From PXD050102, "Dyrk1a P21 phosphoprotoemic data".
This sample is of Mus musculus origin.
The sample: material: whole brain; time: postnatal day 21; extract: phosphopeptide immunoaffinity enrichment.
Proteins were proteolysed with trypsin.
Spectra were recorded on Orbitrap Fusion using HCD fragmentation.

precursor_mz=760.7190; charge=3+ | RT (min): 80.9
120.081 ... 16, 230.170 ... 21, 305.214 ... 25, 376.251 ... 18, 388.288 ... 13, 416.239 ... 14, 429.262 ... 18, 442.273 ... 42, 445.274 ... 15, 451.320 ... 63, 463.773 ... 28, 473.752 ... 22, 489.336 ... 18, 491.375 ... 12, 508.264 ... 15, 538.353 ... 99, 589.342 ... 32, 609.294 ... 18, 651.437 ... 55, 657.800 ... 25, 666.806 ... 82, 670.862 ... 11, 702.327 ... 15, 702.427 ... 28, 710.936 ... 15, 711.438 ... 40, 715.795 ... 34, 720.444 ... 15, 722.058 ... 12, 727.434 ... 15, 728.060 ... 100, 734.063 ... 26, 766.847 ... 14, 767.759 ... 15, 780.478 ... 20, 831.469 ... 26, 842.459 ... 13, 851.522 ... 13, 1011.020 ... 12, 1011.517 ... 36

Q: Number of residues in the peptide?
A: Its length is 14 residues.

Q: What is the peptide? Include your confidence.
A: [+304.2071]-ALPRDS[+79.9663]LEGDDFEK[+304.2071] 99%

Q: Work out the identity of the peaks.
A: 728.060: prec-H3PO4^3; 451.320: y1; 463.773: b6-H3PO4^2; 305.214: intact tag; 429.262: b5^2; 376.251: b1; 489.336: b2; 120.081: immonium F; 727.434: y3; 842.459: y4; 670.862: b10-H3PO4^2

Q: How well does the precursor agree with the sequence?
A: The calculated m/z comes out at 760.7183, for an error of +0.9 ppm.

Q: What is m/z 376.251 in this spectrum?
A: You are looking at b1 at m/z 376.251, which corresponds to the first residue (A), charge 1+.

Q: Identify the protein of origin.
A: Islet cell autoantigen 1-like protein (Ica1l, Q3TY65), residues 311 to 324.

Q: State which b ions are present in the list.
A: b1, b2 and b5.